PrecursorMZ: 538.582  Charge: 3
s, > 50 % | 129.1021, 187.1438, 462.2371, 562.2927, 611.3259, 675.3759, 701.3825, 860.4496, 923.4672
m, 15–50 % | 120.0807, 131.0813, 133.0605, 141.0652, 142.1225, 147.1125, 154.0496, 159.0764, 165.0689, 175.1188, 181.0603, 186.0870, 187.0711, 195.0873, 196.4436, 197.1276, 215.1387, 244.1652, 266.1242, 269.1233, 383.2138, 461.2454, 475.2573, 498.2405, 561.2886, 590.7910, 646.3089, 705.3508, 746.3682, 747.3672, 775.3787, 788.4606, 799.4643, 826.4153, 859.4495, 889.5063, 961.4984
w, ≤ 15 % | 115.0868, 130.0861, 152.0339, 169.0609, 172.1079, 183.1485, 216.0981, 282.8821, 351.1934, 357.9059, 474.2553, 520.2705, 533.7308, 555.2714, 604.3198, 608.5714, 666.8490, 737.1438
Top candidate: ASM[Oxidation]QADAPSQLDHAR, almost certain
Mods: oxidation on M3; Elemental formula: C64H104N22O25S; Intensity explained: 25%; Backbone bonds with an ion: 9 of 14; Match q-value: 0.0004; Peptide ends: one end was not made by the enzyme; Residues the ladder does not order: A1-S2, M3-Q4, D6-A7, S9-Q10, H13-A14
Peak assignments:
mz,ion
131.08,a2
141.07,b2-18
159.08,b2
175.12,y1
383.21,y3
462.24,y8^2+
498.24,y4
555.27,y10^2+
590.79,y11^2+
611.33,y5
646.31,y12-17^2+
826.42,y7
923.47,y8

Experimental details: The origin of the sample is Sparus aurata. Conditions of this sample: material: skin mucus; treatment: hypoxia. Cleavage enzyme: trypsin. Note that the instrument was Q Exactive.